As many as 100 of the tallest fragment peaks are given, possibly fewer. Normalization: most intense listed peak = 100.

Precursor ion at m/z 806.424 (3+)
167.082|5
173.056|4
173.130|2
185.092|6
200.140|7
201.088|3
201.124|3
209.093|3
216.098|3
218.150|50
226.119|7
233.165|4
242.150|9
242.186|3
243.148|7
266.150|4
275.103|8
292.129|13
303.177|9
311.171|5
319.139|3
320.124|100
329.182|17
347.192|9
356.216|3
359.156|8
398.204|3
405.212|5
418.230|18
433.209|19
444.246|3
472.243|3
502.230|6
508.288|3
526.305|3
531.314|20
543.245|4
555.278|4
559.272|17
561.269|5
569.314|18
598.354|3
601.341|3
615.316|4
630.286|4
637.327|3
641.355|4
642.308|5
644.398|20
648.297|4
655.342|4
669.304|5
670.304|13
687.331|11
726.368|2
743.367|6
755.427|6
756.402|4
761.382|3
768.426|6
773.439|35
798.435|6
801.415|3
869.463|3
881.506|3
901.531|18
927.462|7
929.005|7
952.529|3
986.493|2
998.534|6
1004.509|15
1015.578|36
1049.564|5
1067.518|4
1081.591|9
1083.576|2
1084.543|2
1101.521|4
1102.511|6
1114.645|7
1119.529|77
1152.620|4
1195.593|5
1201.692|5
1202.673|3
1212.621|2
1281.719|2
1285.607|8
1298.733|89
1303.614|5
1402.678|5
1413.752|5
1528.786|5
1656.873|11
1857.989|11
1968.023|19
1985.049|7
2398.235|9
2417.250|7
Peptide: NGFIQSLKDDPSVS[+27.9949]KEILAEAK [25%] or NGFIQSLKDDPS[+27.9949]VSKEILAEAK [10%]
These differ only in where the modification sits.
Precursor neutral mass: 2416.250 Da
Annotation under the best match: 200.140: y2-H2O+ | 201.124: y2-NH3+ | 218.150: y2+ | 319.139: b3+ | 329.182: y3-H2O+ | 347.192: y3+ | 356.216: int EIL | 359.156: int KDD | 418.230: y4+ | 444.246: int SLKD | 472.243: int LKDD | 531.314: y5+ | 630.286: b6-NH3+ | 641.355: y12-H2O++ | 644.398: y6+ | 743.367: b7-NH3+ | 755.427: y7-H2O+ | 773.439: y7+ | 901.531: y8+ | 986.493: b9-NH3+ | 1101.521: b10-NH3+ | 1202.673: y11+ | 1285.607: b12-NH3+ | 1857.989: y17+ | 1968.023: y18-H2O+ | 2417.250: precursor+

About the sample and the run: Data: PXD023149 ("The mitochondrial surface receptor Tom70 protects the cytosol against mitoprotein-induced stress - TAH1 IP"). Sample origin: Saccharomyces cerevisiae. The sample: material: cell lysate; extract: GFP-Trap immunoprecipitate. Digestion of the proteins employed trypsin. Spectrometer: Q Exactive HF. Multiply charged fragments may be listed at their singly charged m/z, since the data were charge-deconvoluted.